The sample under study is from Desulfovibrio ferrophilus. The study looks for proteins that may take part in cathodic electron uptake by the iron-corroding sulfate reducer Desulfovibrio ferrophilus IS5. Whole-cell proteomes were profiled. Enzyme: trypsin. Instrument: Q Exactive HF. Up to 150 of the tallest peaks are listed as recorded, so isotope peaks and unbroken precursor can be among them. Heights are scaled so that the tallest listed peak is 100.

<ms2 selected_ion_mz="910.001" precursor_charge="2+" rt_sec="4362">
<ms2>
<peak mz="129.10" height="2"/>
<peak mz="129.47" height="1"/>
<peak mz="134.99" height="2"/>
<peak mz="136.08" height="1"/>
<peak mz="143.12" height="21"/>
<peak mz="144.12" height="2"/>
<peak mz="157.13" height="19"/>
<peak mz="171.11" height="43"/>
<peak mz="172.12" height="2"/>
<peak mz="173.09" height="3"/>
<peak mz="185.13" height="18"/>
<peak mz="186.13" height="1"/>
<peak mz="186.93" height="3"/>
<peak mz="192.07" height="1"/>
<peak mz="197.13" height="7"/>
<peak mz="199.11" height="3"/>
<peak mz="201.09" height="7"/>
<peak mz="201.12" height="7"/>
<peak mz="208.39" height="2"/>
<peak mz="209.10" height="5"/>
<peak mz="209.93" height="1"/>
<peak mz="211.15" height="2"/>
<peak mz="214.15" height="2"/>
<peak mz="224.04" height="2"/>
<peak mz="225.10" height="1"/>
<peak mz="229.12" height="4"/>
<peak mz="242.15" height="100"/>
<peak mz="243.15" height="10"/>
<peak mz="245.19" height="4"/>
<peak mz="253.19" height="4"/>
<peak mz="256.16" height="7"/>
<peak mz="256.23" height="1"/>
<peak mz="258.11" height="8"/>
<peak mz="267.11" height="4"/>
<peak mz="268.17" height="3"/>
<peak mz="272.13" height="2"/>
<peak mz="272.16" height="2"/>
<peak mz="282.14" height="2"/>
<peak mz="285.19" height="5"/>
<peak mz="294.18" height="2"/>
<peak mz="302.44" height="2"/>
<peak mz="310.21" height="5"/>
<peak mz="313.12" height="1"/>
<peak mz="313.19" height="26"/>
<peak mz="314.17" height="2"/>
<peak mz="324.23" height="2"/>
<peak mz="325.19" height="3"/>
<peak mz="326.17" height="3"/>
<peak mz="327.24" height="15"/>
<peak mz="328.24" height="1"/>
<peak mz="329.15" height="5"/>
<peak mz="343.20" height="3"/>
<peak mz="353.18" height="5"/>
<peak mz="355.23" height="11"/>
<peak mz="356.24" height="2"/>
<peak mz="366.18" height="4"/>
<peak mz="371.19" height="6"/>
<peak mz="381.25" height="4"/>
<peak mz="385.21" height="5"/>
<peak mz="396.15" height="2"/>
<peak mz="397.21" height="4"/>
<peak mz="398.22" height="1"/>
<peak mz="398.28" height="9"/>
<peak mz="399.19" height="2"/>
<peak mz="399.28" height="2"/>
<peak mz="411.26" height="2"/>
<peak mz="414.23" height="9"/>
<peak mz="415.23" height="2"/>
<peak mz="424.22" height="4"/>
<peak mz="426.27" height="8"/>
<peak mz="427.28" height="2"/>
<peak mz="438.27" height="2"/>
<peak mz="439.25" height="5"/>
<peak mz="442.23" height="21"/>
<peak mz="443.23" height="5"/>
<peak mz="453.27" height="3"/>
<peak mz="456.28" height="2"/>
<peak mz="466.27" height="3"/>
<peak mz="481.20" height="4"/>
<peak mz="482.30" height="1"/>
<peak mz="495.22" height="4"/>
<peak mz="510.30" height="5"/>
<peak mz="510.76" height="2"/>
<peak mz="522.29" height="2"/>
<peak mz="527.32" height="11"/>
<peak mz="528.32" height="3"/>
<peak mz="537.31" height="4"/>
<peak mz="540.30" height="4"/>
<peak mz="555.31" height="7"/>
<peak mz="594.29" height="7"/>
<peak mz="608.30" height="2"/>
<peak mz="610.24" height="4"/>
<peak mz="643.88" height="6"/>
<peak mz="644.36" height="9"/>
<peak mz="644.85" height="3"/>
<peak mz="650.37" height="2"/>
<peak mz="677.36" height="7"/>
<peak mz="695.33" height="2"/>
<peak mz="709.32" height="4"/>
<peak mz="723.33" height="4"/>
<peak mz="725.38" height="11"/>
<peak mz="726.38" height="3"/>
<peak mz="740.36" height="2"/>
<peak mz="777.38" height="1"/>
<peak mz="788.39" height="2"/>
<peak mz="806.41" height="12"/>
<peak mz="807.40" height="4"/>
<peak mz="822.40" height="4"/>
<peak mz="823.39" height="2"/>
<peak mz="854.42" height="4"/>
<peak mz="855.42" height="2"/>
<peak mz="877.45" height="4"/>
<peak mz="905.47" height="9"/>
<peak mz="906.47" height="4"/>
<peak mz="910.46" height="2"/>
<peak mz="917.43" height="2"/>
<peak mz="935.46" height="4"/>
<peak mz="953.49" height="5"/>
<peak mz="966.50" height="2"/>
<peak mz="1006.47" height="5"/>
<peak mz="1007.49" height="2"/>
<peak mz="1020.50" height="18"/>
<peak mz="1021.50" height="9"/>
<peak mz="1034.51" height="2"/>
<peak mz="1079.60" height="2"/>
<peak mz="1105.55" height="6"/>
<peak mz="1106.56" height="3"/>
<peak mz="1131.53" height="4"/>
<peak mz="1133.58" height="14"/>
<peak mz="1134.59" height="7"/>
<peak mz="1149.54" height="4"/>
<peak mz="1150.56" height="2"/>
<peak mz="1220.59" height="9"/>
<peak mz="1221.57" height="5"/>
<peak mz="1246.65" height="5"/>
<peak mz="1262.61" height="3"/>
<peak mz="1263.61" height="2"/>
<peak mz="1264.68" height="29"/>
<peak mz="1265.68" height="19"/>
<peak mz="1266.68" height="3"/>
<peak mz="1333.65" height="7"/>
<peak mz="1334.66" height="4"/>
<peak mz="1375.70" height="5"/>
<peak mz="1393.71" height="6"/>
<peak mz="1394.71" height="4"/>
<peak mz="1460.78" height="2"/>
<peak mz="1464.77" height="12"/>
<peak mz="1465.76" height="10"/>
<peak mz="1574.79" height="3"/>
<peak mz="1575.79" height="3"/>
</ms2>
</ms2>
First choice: GIAIAEPTIVEHEVDIL
Est. probability: 99%
Modified residues: none
Calculated monoisotopic mass: 1817.9775 Da
Matched intensity: 46%
Backbone bonds with an ion: 9 of 16
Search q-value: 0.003
Residues whose order the peaks leave open: G1-I2, P7-I9, H12-D15
Peak identities: a2 (143.12), a2 iso1 (144.12), b2 (171.11), b2 iso1 (172.12), a3 (214.15), b3 (242.15), b3 iso1 (243.15), y2 (245.19), AIA internal (256.16), IAE internal (314.17), a4 (327.24), b4 (355.23), b4 iso1 (356.24), VEH internal (366.18), AIAE internal (385.21), a5 (398.28), AEPT internal (399.19), a5 iso1 (399.28), PTIV internal (411.26), b5 (426.27), b5 iso1 (427.28), HEVD internal (481.20), VEHE internal (495.22), a6 (527.32), a6 iso1 (528.32), b6-H2O (537.31), PTIVE internal (540.30), b6 (555.31), PTIVEH internal (677.36), y6 (725.38), y7 (854.42), y7 iso1 (855.42), y8 (953.49), y11 (1264.68), y11 iso1 (1265.68), y11 iso2 (1266.68), y12-H2O (1375.70), y12 (1393.71), y12 iso1 (1394.71), y13 (1464.77), y13 iso1 (1465.76), b15 (1574.79), b15 iso1 (1575.79)